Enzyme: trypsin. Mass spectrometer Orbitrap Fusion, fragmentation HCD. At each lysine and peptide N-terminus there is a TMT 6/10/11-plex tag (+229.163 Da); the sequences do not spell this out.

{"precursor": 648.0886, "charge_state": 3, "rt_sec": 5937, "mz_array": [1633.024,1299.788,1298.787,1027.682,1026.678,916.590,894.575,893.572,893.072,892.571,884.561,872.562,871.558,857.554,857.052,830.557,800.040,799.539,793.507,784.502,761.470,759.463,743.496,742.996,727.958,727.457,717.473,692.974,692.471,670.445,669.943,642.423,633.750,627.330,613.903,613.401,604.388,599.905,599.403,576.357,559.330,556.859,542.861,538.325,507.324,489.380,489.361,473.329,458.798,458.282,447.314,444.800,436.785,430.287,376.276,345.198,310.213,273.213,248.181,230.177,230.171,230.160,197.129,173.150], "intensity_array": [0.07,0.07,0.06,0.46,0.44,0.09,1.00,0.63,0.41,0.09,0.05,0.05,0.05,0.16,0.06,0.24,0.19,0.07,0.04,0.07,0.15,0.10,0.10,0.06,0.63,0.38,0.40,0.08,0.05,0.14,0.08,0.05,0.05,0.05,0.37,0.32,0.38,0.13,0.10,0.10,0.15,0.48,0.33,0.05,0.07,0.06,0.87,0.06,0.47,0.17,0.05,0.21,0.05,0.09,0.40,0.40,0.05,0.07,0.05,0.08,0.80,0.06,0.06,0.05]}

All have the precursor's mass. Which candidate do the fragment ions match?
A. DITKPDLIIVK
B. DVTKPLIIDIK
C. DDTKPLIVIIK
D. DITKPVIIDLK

The answer is D.

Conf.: 0.99
Peak labels:
y1: 376.276
y2: 489.361
y3: 604.388
y4: 717.473
y5: 830.557
y7: 1026.678
y8++: 692.471
y9++: 742.996
y10++: 799.539
b1: 345.198
b2: 458.282
b3: 559.330
b4: 916.590
b4++: 458.798
b5++: 507.324
b6++: 556.859
b7++: 613.401
b8++: 669.943
b9++: 727.457
a2: 430.287
int(PV): 197.129
int(PVI): 310.213
int(PVIID): 538.325
intact tag: 230.171
b7++ isotope: 613.903
y8++ isotope: 692.974
b9++ isotope: 727.958
y7 isotope: 1027.682